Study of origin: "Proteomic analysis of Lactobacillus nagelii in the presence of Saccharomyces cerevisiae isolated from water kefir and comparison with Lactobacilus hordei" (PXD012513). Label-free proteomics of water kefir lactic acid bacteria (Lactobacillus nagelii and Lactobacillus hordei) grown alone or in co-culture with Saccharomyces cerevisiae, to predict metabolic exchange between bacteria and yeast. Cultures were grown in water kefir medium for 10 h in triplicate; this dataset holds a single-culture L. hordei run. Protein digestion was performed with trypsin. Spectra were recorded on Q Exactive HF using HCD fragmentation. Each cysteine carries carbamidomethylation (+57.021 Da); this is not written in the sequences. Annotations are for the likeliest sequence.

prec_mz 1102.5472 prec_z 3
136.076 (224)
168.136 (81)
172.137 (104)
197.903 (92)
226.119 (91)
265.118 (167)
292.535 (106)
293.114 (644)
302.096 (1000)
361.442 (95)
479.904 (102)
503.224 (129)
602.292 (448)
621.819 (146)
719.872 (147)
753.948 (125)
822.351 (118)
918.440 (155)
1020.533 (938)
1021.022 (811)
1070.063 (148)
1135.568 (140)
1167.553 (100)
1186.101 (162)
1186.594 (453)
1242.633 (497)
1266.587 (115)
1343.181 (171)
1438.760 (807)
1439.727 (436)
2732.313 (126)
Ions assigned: Imm-Y (136.076) | int PQ (226.119) | a2 (265.118) | b2 (293.114) | int PQNY (503.224) | int PQNYV (602.292) | y10 2+ (621.819) | y12 2+ (719.872) | b7 (822.351) | y17 2+ (1020.533) | y18 2+ (1070.063) | y19 2+ (1135.568) | y20 2+ (1186.101) | y10 (1242.633) | b11 (1266.587) | y12 (1438.760)
Candidates:
1. YELDTAELTMVPQNYVPVPEDKVEQLER [90%]
Mods: none; Monoisotopic mass: 3304.6173 Da; Precursor error: +0.7 ppm; Explained intensity: 55%; Bonds covered: 8 of 27; Species: Liquorilactobacillus hordei; Measured neutral mass: 3304.620 Da